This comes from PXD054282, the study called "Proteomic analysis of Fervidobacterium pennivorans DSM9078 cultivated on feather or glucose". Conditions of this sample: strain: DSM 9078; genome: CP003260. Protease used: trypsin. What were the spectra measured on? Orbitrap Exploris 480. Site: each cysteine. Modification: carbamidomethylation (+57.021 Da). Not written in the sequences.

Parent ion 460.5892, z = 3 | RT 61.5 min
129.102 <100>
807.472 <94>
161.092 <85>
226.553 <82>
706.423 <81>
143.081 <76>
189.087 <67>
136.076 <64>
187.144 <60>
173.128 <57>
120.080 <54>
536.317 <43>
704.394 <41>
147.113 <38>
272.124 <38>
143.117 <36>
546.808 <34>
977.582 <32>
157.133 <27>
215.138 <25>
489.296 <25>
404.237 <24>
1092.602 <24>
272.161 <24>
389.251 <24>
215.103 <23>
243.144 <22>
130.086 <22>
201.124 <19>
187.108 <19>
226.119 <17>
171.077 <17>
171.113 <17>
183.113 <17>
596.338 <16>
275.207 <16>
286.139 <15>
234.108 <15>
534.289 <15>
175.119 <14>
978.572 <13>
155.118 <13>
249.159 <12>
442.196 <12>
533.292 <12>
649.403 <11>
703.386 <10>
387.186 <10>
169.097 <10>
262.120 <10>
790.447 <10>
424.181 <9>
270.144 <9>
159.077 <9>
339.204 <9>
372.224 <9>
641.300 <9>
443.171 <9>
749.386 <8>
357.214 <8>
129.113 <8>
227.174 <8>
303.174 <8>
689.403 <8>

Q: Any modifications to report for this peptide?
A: None to report.

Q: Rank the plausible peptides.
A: STVDGLTGLFNKK
Estimated probability: 99%
Other contenders: n/a

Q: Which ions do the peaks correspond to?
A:
F immonium: 120.08
y1-H2O: 129.10
y1-NH3: 130.09
int(GL-CO): 143.12
y1: 147.11
int(TG): 159.08
a2: 161.09
b2-H2O: 171.08
int(GL): 171.11
int(TV-CO): 173.13
int(TV-H2O): 183.11
int(VD-CO): 187.11
int(LT-CO): 187.14
b2: 189.09
int(TV): 201.12
int(VD): 215.10
int(LT): 215.14
int(NK): 243.14
int(FN): 262.12
b3-H2O: 270.14
int(VDG): 272.12
int(GLT): 272.16
y2: 275.21
int(DGL): 286.14
y3-NH3: 372.22
int(DGLT): 387.19
y3: 389.25
y7^2: 404.24
b5-H2O: 442.20
y9^2: 489.30
y4: 536.32
y10^2: 546.81
y11^2: 596.34
y5: 649.40
y6-NH3: 689.40
y6: 706.42
y7-NH3: 790.45
y7: 807.47
y9: 977.58
y10: 1092.60